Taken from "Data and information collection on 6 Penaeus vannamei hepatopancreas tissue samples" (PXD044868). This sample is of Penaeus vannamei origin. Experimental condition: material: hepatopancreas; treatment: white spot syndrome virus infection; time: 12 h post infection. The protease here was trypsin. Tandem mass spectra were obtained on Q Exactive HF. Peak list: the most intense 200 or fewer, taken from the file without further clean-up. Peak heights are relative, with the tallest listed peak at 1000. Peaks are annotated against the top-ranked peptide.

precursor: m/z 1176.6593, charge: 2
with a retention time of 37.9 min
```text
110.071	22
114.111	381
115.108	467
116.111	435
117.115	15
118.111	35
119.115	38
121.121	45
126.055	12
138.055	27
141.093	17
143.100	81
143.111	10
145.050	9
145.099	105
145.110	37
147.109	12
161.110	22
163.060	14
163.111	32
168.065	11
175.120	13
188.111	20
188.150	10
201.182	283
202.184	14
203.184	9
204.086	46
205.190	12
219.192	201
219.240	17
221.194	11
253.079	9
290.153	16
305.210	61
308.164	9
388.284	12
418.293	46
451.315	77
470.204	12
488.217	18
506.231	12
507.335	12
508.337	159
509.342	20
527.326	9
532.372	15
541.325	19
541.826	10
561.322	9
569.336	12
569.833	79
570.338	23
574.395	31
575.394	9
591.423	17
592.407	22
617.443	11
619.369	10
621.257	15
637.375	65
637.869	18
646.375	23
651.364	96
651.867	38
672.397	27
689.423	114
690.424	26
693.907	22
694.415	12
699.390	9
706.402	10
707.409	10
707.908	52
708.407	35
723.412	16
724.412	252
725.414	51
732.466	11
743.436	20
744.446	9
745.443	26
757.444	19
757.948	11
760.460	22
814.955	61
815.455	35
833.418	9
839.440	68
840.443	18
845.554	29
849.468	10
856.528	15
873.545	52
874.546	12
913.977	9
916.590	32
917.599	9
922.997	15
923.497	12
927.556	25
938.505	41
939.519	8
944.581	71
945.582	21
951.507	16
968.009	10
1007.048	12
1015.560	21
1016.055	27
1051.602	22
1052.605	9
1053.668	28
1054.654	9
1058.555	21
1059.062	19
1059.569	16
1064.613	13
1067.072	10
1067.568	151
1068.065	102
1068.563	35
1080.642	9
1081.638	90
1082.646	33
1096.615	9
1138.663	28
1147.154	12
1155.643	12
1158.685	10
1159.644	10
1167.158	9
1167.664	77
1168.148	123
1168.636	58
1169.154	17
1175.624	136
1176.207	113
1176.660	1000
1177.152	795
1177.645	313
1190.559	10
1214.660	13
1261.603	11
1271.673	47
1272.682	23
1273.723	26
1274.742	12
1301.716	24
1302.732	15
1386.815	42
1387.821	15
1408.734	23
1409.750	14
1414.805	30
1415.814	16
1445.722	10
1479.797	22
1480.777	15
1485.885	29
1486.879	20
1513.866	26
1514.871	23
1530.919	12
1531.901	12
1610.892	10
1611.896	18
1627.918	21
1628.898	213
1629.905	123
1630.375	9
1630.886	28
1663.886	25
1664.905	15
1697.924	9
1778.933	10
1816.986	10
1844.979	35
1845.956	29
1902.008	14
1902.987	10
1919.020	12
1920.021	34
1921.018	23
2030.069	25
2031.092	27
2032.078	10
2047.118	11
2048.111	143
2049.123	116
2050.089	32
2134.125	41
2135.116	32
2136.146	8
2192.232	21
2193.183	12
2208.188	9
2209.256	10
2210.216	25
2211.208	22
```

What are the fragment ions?
y1 +K[iTRAQ8plex] 451.315, y2 +G 508.337, y3 +E 637.375, y4 +S 724.412, y5 +D 839.440, y6 +V 938.505, y7 +I 1051.602, y8 +Y 1214.660, y9 +G 1271.673, y10 +H 1408.734, y13 +AIA 1663.886, y14 +D 1778.933, y15 2+ +R 968.009, b1 +[iTRAQ8plex]-I 418.293, b2 +R 574.395, b3 +D 689.423, b4 +A 760.460, b5 +I 873.545, b6 +A 944.581, b7 +H 1081.638, b8 +G 1138.663, b8 2+ 569.833, b9 +Y 1301.716, b9 2+ 651.364, b10 +I 1414.805, b10 2+ 707.908, b11 +V 1513.866, b11 2+ 757.444, b12 +D 1628.898, b12 2+ 814.955, b14 +SE 1844.979, b14 2+ 922.997, b15 +G 1902.008, b15 2+ 951.507, y3-H2O 619.369, y4-H2O 706.402, b3-NH3 672.397, b4-NH3 743.436, b5-NH3 856.528, b6-NH3 927.556, b7-NH3 1064.613, b8-NH3 2+ 561.322, b10-NH3 2+ 699.390, b12-H2O 1610.892, b12-NH3 1611.896, b13-H2O 1697.924, b13-H2O 2+ 849.468, b14-H2O 2+ 913.977, a4 732.466, a5 845.554, a6 916.590, a9 1273.723, a10 1386.815, a11 1485.885, a14 1816.986, precursor-H2O 2+ 1167.664, precursor-NH3 2+ 1168.148, precursor 2+ 1176.660, imm H 110.071, tag ion 305.210, reporter ion 114.111, reporter ion 115.108, reporter ion 116.111, reporter ion 117.115, reporter ion 118.111, reporter ion 119.115, reporter ion 121.121, y2 isotope 509.342, b8 2+ isotope 570.338, b2 isotope 575.394, b9 2+ isotope 651.867, b3 isotope 690.424, b10 2+ isotope 708.407, y4 isotope 725.414, b4-NH3 isotope 744.446, b11 2+ isotope 757.948, b12 2+ isotope 815.455, y5 isotope 840.443, b5 isotope 874.546, a6 isotope 917.599, b14 2+ isotope 923.497, b6 isotope 945.582, y7 isotope 1052.605, b7 isotope 1082.646, precursor 2+ isotope 1177.152, precursor 2+ 2nd isotope 1177.645, y9 isotope 1272.682, a10 isotope 1387.821, b10 isotope 1415.814, a11 isotope 1486.879, b11 isotope 1514.871, b12 isotope 1629.905

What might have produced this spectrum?
1) [iTRAQ8plex]-IRDAIAHGYIVDSEGK[iTRAQ8plex] | 99%

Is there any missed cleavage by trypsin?
Yes, 1; the enzyme did not cut after R2.

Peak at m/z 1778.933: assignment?
Identity of m/z 1778.933: y14 - the last 14 residues (DAIAHGYIVDSEGK), charge 1+.